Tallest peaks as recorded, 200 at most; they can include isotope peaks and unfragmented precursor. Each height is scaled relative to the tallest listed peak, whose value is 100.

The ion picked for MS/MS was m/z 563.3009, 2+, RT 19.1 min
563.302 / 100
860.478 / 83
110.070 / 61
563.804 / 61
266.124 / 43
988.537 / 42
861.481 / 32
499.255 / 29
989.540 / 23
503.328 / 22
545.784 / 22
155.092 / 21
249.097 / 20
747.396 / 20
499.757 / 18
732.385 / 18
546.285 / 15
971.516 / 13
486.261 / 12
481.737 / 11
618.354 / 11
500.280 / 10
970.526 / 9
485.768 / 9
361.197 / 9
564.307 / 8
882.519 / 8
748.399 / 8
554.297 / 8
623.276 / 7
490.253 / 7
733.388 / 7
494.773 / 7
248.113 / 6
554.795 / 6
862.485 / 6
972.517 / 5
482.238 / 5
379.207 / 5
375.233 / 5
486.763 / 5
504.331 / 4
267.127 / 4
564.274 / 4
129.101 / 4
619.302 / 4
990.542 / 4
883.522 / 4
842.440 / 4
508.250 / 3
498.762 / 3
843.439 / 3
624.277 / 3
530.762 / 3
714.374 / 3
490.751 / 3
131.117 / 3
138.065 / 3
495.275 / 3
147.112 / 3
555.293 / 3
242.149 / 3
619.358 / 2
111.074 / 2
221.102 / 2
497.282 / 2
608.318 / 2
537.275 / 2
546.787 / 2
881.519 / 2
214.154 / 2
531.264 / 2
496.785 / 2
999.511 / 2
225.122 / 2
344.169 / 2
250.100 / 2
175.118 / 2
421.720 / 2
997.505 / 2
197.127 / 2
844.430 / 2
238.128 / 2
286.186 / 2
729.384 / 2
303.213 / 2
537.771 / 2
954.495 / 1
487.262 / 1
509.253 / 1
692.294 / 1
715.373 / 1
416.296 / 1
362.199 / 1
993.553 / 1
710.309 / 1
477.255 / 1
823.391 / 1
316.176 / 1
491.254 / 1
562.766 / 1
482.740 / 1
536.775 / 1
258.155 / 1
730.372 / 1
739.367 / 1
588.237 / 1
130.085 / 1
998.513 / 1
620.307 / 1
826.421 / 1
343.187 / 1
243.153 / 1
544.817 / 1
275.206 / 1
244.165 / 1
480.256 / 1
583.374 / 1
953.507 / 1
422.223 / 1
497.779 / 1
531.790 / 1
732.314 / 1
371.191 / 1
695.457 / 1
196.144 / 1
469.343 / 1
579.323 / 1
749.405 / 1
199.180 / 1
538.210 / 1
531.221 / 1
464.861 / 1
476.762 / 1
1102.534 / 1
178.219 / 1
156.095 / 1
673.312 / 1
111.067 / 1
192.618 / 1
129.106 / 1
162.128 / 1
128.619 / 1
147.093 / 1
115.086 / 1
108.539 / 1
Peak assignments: [(110.070, "H immonium"), (111.074, "H immonium isotope"), (129.101, "y1-H2O"), (130.085, "y1-NH3"), (147.112, "y1"), (214.154, "int QL-CO"), (238.128, "a2"), (242.149, "int QL"), (243.153, "int QL isotope"), (248.113, "b2-H2O"), (249.097, "b2-NH3"), (250.100, "b2-NH3 isotope"), (266.124, "b2"), (267.127, "b2 isotope"), (286.186, "y2-NH3"), (303.213, "y2"), (361.197, "b3-H2O"), (362.199, "b3-H2O isotope"), (371.191, "int QLE"), (379.207, "b3"), (416.296, "y3"), (480.256, "a4"), (481.737, "b8-NH3++"), (482.238, "b8-NH3++ isotope"), (482.740, "b8-NH3++ 2nd isotope"), (485.768, "y8-H2O++"), (486.261, "y8-NH3++"), (486.763, "y8-NH3++ isotope"), (487.262, "y8-NH3++ 2nd isotope"), (490.253, "b8++"), (490.751, "b8++ isotope"), (491.254, "b8++ 2nd isotope"), (494.773, "y8++"), (495.275, "y8++ isotope"), (503.328, "y4"), (504.331, "y4 isotope"), (508.250, "b4"), (509.253, "b4 isotope"), (554.297, "prec-H2O++"), (554.795, "prec-H2O++ isotope"), (555.293, "prec-H2O++ 2nd isotope"), (563.302, "prec++"), (563.804, "prec++ isotope"), (564.307, "prec++ 2nd isotope"), (618.354, "y5"), (619.358, "y5 isotope"), (623.276, "b5"), (624.277, "b5 isotope"), (692.294, "b6-H2O"), (710.309, "b6"), (729.384, "y6-H2O"), (730.372, "y6-NH3"), (747.396, "y6"), (748.399, "y6 isotope"), (749.405, "y6 2nd isotope"), (823.391, "b7"), (860.478, "y7"), (861.481, "y7 isotope"), (862.485, "y7 2nd isotope"), (970.526, "y8-H2O"), (971.516, "y8-NH3"), (972.517, "y8-NH3 isotope"), (988.537, "y8"), (989.540, "y8 isotope"), (990.542, "y8 2nd isotope")]
Peptide: HQLEDSIRK
Estimated probability: 99%
Formula: C47H80N16O16; Calculated monoisotopic mass: 1124.5938 Da; Precursor error: -5.8 ppm; Intensity explained: 74%; Cleavages seen: 8 of 8; Species: Flavobacterium johnsoniae; Precursor neutral mass: 1124.587 Da; Residues the ladder does not order: none

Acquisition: The specimen is from Flavobacterium johnsoniae UW101. Conditions of this sample: strain: UW101; material: soluble fraction; extract: SDS-PAGE gel bands, trypsin digest. Digested with trypsin. Run on Orbitrap Fusion Lumos.